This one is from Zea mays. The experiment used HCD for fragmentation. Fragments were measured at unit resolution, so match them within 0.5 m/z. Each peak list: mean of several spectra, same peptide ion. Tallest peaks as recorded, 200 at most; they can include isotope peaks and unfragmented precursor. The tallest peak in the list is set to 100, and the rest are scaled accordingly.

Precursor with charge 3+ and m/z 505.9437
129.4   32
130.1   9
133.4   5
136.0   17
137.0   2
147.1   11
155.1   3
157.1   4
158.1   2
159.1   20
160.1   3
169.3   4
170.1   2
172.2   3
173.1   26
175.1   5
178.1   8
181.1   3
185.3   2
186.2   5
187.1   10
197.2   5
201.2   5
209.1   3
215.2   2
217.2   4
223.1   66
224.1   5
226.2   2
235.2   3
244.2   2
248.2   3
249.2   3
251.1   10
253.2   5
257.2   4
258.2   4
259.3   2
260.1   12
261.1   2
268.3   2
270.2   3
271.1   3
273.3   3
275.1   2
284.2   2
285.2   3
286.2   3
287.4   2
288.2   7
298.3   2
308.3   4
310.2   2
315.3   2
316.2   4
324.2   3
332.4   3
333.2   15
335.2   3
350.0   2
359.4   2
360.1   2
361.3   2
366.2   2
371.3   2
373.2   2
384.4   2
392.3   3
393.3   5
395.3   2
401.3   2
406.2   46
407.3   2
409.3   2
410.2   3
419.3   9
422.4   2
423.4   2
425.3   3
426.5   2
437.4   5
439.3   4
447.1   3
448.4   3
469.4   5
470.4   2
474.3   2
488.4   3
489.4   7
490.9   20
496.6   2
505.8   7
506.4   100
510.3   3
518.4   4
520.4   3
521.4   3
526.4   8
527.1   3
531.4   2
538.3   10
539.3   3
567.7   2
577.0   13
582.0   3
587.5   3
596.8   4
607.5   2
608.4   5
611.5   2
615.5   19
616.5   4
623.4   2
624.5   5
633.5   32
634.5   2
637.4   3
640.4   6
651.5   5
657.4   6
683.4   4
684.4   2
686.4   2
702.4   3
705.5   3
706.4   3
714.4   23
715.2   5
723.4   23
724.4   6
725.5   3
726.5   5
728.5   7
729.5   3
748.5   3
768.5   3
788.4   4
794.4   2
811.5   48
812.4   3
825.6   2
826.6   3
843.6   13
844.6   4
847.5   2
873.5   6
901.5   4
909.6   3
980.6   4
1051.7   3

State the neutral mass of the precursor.
Computed: 1514.809 Da. Method: (m/z − 1.00728) × 3.

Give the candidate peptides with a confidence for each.
  SYLTAHDLPVSGKK, probability 0.99

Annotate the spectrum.
147.1 y1, 419.3 y4, 615.5 y6, 728.5 y7, 843.6 y8, 980.6 y9, 1051.7 y10, 526.4 y10 2+, 577.0 y11 2+, 633.5 y12 2+, 251.1 b2, 788.4 b7, 901.5 b8, 130.1 y1-NH3, 624.5 y12-H2O 2+, 223.1 a2, 490.9 y9 2+ or b9-H2O 2+, 616.5 y6 isotope, 729.5 y7 isotope, 844.6 y8 isotope

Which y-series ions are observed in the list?
y1, y4, y6, y7, y8, y9, y10, y11 and y12.

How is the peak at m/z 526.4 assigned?
The m/z 526.4 peak is y10 2+, meaning the last 10 residues (AHDLPVSGKK), charge 2+.

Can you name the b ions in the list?
b2, b7 and b8.